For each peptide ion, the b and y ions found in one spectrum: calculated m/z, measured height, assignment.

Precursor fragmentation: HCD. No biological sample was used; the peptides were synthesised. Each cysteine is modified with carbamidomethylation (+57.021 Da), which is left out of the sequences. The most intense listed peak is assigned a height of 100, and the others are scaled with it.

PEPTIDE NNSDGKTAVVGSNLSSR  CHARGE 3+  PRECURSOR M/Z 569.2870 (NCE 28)
175.1190/1 (y1)
229.0931/18 (b2)
262.1510/4 (y2)
288.6586/1 (y5²⁺)
316.1252/4 (b3)
349.1830/21 (y3)
394.6803/6 (b8²⁺)
410.2196/10 (y8²⁺)
431.1521/1 (b4)
444.2145/4 (b9²⁺)
462.2671/14 (y4)
576.3100/16 (y5)
616.2686/1 (b6)
638.3544/6 (y13²⁺)
663.3420/23 (y6)
695.8679/9 (y14²⁺)
717.3162/1 (b7)
720.3635/100 (y7)
739.3839/29 (y15²⁺)
788.3533/19 (b8)
796.4053/5 (y16²⁺)
819.4319/41 (y8)
887.4218/29 (b9)
918.5003/8 (y9)
986.4902/3 (b10)
989.5374/4 (y10)
1090.5851/4 (y11)

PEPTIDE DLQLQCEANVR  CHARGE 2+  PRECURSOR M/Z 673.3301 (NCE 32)
175.1190/18 (y1)
229.1183/55 (b2)
274.1874/11 (y2)
357.1768/72 (b3)
374.6740/2 (y6²⁺)
388.2303/16 (y3)
438.7032/3 (y7²⁺)
459.2674/34 (y4)
470.2609/13 (b4)
495.2453/1 (y8²⁺)
559.2746/2 (y9²⁺)
588.3100/26 (y5)
598.3195/3 (b5)
748.3406/98 (y6)
758.3502/2 (b6)
876.3992/100 (y7)
887.3928/1 (b7)
989.4833/91 (y8)
1117.5419/16 (y9)

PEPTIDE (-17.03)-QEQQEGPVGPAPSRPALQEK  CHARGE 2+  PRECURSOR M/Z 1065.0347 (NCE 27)
147.1128/10 (y1)
241.0819/5 (b2)
276.1554/14 (y2)
369.1405/32 (b3)
404.2140/16 (y3)
497.1991/44 (b4)
517.2980/12 (y4)
597.3355/6 (y11²⁺)
625.8462/17 (y12²⁺)
626.2416/63 (b5)
683.2631/49 (b6)
685.3879/28 (y6)
723.9068/43 (y14²⁺)
752.4175/99 (y15²⁺)
780.3159/4 (b7)
816.9388/24 (y16²⁺)
841.4890/6 (y7)
879.3843/17 (b8)
880.9681/14 (y17²⁺)
928.5211/3 (y8)
944.9974/13 (y18²⁺)
991.9819/4 (b19²⁺)
1025.5739/78 (y9)
1096.6110/5 (y10)
1193.6637/52 (y11)
1250.6852/100 (y12)
1349.7535/5 (y13)
1444.6815/17 (b14)
1446.8064/19 (y14)
1503.8278/26 (y15)
1612.7714/6 (b16)
1632.8704/6 (y16)
1725.8555/10 (b17)
1853.9141/6 (b18)
1982.9567/5 (b19)

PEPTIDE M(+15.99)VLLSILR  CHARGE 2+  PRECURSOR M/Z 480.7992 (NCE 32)
175.1190/11 (y1)
247.1111/31 (b2)
288.2030/4 (y2)
360.1952/28 (b3)
401.2871/6 (y3)
488.3191/40 (y4)
601.4032/63 (y5)
714.4872/100 (y6)
813.5557/10 (y7)

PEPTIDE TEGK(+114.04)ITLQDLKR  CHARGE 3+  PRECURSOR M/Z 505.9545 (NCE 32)
175.1190/23 (y1)
208.6526/12 (y3²⁺)
231.0975/50 (b2)
266.1661/3 (y4²⁺)
288.1190/4 (b3)
303.2139/16 (y2)
330.1954/6 (y5²⁺)
372.6980/2 (b6²⁺)
386.7374/15 (y6²⁺)
416.2980/32 (y3)
437.2613/19 (y7²⁺)
493.8033/27 (y8²⁺)
530.2569/8 (b4)
531.3250/62 (y4)
614.8723/36 (y9²⁺)
643.3830/88 (y10²⁺)
659.3835/90 (y5)
707.9042/12 (y11²⁺)
744.3887/10 (b6)
772.4676/50 (y6)
857.4727/6 (b7)
873.5153/100 (y7)
986.5993/64 (y8)

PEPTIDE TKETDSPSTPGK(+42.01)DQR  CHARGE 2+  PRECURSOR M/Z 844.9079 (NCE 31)
175.1190/4 (y1)
230.1499/33 (b2)
303.1775/63 (y2)
359.1925/28 (b3)
418.2045/8 (y3)
460.2402/8 (b4)
474.2195/2 (b9²⁺)
514.2620/2 (y9²⁺)
575.2672/27 (b5)
588.3100/1 (y4)
645.3315/4 (y5)
662.2991/21 (b6)
742.3842/79 (y6)
794.3841/10 (y14²⁺)
843.4319/13 (y7)
846.3840/2 (b8)
930.4639/15 (y8)
947.4316/16 (b9)
1027.5167/100 (y9)
1101.5059/2 (b11)
1114.5487/63 (y10)
1229.5757/27 (y11)
1330.6233/38 (y12)
1386.6383/11 (b13)
1459.6659/35 (y13)

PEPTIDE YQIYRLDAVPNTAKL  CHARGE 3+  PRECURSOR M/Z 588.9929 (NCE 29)
132.1019/3 (y1)
260.1969/28 (y2)
292.1292/67 (b2)
322.1923/42 (y6²⁺)
331.2340/7 (y3)
362.6925/2 (b5²⁺)
371.7265/2 (y7²⁺)
405.2133/5 (b3)
432.2816/8 (y4)
476.7480/9 (b7²⁺)
546.3246/7 (y5)
561.8007/1 (b9²⁺)
599.3511/4 (y11²⁺)
643.3774/87 (y6)
680.8828/31 (y12²⁺)
724.3777/2 (b5)
737.4248/100 (y13²⁺)
742.4457/4 (y7)
801.4541/21 (y14²⁺)
813.4828/5 (y8)
928.5098/2 (y9)
952.4887/8 (b7)
1023.5258/32 (b8)
1041.5939/1 (y10)
1122.5942/22 (b9)

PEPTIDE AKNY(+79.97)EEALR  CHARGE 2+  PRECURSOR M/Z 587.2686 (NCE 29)
175.1190/17 (y1)
200.1394/24 (b2)
288.2030/4 (y2)
314.1823/8 (b3)
359.2401/10 (y3)
487.7026/6 (y7²⁺)
488.2827/7 (y4)
551.7501/39 (y8²⁺)
617.3253/11 (y5)
686.2545/2 (b5)
815.2971/3 (b6)
860.3550/22 (y6)
886.3342/4 (b7)
974.3979/100 (y7)
999.4183/5 (b8)

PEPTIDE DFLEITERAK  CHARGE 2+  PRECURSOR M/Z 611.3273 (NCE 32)
147.1128/16 (y1)
218.1499/4 (y2)
263.1026/99 (b2)
359.2163/4 (y6²⁺)
374.2510/10 (y3)
376.1867/33 (b3)
423.7376/6 (y7²⁺)
480.2797/27 (y8²⁺)
503.2936/14 (y4)
505.2293/22 (b4)
553.8138/7 (y9²⁺)
604.3413/79 (y5)
618.3134/2 (b5)
717.4254/88 (y6)
719.3610/2 (b6)
846.4680/100 (y7)
959.5520/38 (y8)
1004.5048/3 (b8)
1075.5419/5 (b9)

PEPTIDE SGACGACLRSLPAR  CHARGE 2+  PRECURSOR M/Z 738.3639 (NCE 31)
145.0608/14 (b2)
175.1190/100 (y1)
216.0979/12 (b3)
246.1561/5 (y2)
343.2088/55 (y3)
376.1285/9 (b4)
406.7587/5 (y7²⁺)
433.1500/5 (b5)
456.2929/15 (y4)
486.7740/4 (y8²⁺)
504.1871/10 (b6)
510.7211/3 (b10²⁺)
522.2925/4 (y9²⁺)
543.3250/30 (y5)
550.8033/11 (y10²⁺)
630.8186/5 (y11²⁺)
651.3081/2 (b13²⁺)
664.2178/4 (b7)
666.3372/8 (y12²⁺)
694.8479/4 (y13²⁺)
777.3018/3 (b8)
933.4030/11 (b9)
1020.4349/6 (b10)
1133.5190/35 (b11)
1301.6089/28 (b13)